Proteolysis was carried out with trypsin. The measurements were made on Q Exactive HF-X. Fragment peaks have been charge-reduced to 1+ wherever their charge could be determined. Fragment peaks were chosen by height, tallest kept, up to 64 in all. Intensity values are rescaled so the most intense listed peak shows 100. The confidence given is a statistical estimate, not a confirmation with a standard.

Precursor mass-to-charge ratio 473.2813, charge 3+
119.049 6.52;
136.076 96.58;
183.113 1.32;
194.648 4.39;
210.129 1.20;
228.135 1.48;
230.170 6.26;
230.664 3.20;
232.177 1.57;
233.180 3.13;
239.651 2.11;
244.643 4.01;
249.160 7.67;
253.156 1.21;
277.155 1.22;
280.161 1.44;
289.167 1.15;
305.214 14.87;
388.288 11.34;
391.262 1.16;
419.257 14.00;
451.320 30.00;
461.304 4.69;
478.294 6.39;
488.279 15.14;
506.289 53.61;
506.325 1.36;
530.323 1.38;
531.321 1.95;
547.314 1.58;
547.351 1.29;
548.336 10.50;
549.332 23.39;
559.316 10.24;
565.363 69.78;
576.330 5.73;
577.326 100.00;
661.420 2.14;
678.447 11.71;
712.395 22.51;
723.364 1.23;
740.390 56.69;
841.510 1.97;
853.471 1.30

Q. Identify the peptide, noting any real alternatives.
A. (tmtpro)-NSAYINK(tmtpro), near certain

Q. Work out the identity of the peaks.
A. 577.326 = b3, 136.076 = immonium Y, 565.363 = y2, 740.390 = b4, 506.289 = b2, 451.320 = y1, 549.332 = a3, 712.395 = a4, 488.279 = b2-H2O, 305.214 = whole tag, 419.257 = b1, 678.447 = y3, 548.336 = y2-NH3, 559.316 = b3-H2O, 249.160 = int(YI-CO), 478.294 = a2, 661.420 = y3-NH3, 841.510 = y4, 228.135 = int(IN), 853.471 = b5, 547.351 = y2-H2O, 723.364 = b4-NH3, 277.155 = int(YI), 391.262 = a1

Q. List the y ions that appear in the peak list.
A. y1, y2, y3 and y4.

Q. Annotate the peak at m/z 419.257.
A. The ion b1 accounts for m/z 419.257: the first residue (N), charge 1+.